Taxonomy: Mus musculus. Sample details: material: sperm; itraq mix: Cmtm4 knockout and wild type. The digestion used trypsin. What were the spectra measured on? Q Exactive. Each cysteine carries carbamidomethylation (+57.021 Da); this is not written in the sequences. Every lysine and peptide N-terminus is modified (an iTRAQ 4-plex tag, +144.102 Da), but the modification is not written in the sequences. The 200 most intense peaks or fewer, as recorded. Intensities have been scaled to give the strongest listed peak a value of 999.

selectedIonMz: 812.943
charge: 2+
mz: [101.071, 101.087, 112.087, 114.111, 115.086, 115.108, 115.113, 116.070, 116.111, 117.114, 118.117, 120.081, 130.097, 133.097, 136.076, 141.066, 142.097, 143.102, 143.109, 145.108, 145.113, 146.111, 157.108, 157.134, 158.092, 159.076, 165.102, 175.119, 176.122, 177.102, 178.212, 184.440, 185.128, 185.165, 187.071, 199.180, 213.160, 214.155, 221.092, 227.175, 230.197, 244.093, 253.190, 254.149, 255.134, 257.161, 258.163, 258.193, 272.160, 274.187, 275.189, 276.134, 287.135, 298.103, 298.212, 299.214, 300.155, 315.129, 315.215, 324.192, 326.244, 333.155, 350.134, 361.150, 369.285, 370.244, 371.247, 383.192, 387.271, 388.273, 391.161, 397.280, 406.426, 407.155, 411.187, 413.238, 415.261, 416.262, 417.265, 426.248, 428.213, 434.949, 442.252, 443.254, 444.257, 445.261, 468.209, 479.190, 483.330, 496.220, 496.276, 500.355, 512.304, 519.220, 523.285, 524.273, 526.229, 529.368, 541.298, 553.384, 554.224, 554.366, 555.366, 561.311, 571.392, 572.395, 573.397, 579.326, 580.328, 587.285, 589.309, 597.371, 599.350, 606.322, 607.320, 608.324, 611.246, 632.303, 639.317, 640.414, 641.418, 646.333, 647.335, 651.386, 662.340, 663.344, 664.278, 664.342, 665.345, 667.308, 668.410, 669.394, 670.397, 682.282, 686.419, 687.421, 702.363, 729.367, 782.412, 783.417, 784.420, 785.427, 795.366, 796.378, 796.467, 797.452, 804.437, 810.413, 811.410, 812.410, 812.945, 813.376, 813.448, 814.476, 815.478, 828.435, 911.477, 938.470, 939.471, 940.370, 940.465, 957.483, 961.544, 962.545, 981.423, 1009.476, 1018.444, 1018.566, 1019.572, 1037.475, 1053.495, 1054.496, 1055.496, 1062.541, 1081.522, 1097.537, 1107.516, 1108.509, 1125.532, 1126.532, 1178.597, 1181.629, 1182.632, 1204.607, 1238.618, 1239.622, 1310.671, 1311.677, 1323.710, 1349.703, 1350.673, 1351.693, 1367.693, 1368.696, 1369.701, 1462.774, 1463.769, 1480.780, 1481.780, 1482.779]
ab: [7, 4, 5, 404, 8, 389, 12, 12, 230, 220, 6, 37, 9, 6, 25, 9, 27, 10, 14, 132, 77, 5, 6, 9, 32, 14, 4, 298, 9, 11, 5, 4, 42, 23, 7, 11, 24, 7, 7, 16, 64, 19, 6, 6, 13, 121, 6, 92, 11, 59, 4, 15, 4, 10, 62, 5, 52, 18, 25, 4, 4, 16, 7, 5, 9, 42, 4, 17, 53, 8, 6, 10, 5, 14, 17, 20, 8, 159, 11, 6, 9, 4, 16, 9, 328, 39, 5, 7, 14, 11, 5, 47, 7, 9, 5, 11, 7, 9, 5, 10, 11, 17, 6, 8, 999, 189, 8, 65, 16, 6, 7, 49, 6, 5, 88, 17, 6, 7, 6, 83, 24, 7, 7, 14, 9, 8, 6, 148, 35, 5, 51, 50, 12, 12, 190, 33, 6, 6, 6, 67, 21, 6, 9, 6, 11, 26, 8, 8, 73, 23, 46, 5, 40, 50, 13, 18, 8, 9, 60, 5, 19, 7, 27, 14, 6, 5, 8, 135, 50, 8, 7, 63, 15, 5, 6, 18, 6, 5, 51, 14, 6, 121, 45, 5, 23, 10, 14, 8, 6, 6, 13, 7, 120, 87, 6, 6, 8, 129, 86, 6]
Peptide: LGEYGFQN[+0.9840]AILVR
Confidence: low
Lower-ranked matches: LGEYGFQN[+0.9840]ALIVR (low)
Measured neutral mass: 1623.871 Da
Marked peaks (top candidate):
571.392	y5
114.111	reporter ion
115.108	reporter ion
444.257	b3
175.119	y1
116.111	reporter ion
117.114	reporter ion
686.419	y6
572.395	y5 isotope
416.262	a3
664.342	b5
1018.566	y9
145.108	tag ion
1181.629	y10
257.161	y2-17
1367.693	y12
258.193	b1
607.320	b4
1368.696	y12 isotope
579.326	a4
230.197	a1
1054.496	b8
298.212	AIL internal
939.471	b7
274.187	y2
387.271	y3
300.155	N[+0.9840]AI internal
1125.532	b9
669.394	y6-17
1019.572	y9 isotope
500.355	y4
812.945	parent^2
1182.632	y10 isotope
370.244	y3-17
185.128	AI internal
813.448	parent^2 isotope
445.261	b3 isotope
120.081	imm(F)
665.345	b5 isotope
687.421	y6 isotope
158.092	y1-17
961.544	y8
797.452	y7-17
136.076	imm(Y)
315.215	b2
213.160	LV internal
1238.618	b10
185.165	LV-28 internal
413.238	N[+0.9840]AIL internal
244.093	QN[+0.9840] internal
315.129	QN[+0.9840]A internal
1097.537	a9
554.366	y5-17
608.324	b4 isotope
227.175	IL internal
580.328	a4 isotope
333.155	GFQ internal
1055.496	b8 isotope
276.134	FQ internal
1126.532	b9 isotope
1310.671	y11
159.076	GE-28 internal
962.545	y8 isotope
407.155	GEYG internal
483.330	y4-17
1350.673	y12-17
670.397	y6-17 isotope
115.113	reporter ion
417.265	a3 isotope
199.180	IL-28 internal
496.220	YGFQ internal
397.280	AILV internal
1239.622	b10 isotope
176.122	y1 isotope
428.213	QN[+0.9840]AI internal
157.134	AI-28 internal
911.477	a7
1037.475	b8-17
1311.677	y11 isotope
388.273	y3 isotope
573.397	y5 2nd isotope
804.437	parent-17^2
1351.693	b11
187.071	GE internal
101.071	imm(Q)
589.309	b4-18
646.333	b5-18
350.134	GEY internal
221.092	YG internal
1323.710	a11
1369.701	y12 2nd isotope
1107.516	b9-18
118.117	reporter ion isotope
555.366	y5-17 isotope
391.161	FQN[+0.9840] internal
426.248	b3-18
258.163	y2-17 isotope
157.108	y1-18
112.087	imm(R-17)
146.111	tag ion isotope
299.214	AIL internal isotope
371.247	y3-17 isotope
326.244	ILV internal
275.189	y2 isotope